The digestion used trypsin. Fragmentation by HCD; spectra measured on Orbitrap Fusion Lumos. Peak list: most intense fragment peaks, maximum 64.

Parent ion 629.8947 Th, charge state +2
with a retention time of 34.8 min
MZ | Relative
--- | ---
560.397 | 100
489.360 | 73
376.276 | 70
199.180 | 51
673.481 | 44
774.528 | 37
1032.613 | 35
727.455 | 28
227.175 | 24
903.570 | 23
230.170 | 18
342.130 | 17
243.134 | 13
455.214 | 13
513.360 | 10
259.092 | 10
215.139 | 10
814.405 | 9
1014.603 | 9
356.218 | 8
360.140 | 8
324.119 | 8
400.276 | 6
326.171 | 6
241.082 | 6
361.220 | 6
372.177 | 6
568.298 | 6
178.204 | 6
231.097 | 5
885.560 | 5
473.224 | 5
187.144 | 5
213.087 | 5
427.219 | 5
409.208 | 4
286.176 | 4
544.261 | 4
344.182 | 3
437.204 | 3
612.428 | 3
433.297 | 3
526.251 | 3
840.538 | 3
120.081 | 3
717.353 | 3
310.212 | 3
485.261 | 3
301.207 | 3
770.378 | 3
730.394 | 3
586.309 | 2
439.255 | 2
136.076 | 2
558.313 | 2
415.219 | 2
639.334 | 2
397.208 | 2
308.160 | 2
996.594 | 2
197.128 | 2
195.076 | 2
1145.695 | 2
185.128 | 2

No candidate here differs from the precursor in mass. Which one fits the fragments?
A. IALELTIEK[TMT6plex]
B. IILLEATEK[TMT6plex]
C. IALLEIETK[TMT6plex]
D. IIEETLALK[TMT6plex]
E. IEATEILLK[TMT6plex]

Choice D, IIEETLALK[TMT6plex]. The number of matched b and y ions is 3 for A, 4 for B, 3 for C, 12 for D and 6 for E.

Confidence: 0.99
Peak identities: 560.397 -> y3; 489.360 -> y2; 376.276 -> y1; 199.180 -> a2; 673.481 -> y4; 774.528 -> y5; 1032.613 -> y7; 227.175 -> b2; 903.570 -> y6; 230.170 -> whole tag; 342.130 -> int EET-H2O; 243.134 -> int IE; 259.092 -> int EE; 215.139 -> int TL; 1014.603 -> y7-H2O; 356.218 -> b3; 360.140 -> int EET; 326.171 -> int ETL-H2O; 241.082 -> int EE-H2O; 372.177 -> int IEE; 568.298 -> b5-H2O; 231.097 -> int ET; 885.560 -> y6-H2O; 473.224 -> int IEET; 187.144 -> int TL-CO; 213.087 -> int ET-H2O; 286.176 -> int TLA; 344.182 -> int ETL; 485.261 -> b4; 586.309 -> b5; 558.313 -> a5; 415.219 -> int ETLA; 197.128 -> int TL-H2O; 1145.695 -> y8; 185.128 -> int LA